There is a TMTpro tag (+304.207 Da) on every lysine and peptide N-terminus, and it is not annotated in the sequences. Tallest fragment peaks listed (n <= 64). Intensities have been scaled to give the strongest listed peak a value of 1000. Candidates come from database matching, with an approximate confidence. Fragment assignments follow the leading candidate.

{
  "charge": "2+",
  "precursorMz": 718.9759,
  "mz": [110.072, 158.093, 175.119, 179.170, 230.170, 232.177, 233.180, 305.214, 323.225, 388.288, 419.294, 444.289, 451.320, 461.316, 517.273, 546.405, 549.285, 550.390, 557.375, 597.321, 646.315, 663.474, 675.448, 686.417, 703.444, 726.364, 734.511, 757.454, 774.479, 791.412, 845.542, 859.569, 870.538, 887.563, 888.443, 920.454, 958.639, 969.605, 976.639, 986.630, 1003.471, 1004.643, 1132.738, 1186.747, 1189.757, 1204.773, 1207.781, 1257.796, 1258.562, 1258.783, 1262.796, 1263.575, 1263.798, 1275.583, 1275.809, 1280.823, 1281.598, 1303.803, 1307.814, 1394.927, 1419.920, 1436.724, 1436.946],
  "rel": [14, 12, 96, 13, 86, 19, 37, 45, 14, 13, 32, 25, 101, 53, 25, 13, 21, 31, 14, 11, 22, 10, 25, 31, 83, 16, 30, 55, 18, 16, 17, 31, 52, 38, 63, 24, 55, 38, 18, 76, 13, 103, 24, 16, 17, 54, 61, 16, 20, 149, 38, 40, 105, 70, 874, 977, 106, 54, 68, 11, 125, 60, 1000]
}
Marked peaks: intact tag 305.214; b5^2 444.289; y1 451.320; b1 461.316; a2 546.405; y2 550.390; b2-NH3 557.375; y3 663.474; a3 675.448; b3-NH3 686.417; b3 703.444; y4 734.511; b4-NH3 757.454; b4 774.479; y5-H2O 845.542; a5 859.569; b5-NH3 870.538; b5 887.563; a6 958.639; b6-NH3 969.605; y6 976.639; b6 986.630; precursor 1436.946
Peptide call: RIEAIVK [0.90]
Elemental formula: C53[13C]14H119N13[15N]4O16; Calculated mass: 1435.9372 Da; Mass error: +0.0 ppm; Matched intensity: 35%; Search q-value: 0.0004; From protein: NADH dehydrogenase [ubiquinone] flavoprotein 2, mitochondrial (NDUFV2, P19404); Species: Homo sapiens; Neutral mass: 1435.937 Da; Order not fixed by the main ion series: I2-E3

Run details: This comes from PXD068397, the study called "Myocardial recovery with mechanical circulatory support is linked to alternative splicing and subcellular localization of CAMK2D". Species sampled: Homo sapiens. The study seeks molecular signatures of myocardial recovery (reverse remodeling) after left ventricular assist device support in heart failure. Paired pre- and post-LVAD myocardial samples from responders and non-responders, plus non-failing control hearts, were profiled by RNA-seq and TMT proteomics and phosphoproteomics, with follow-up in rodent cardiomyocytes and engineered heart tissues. Digestion was done with trypsin. Data acquired on Q Exactive HF-X. Fragments with a clear isotope pattern were recalculated as singly charged ions.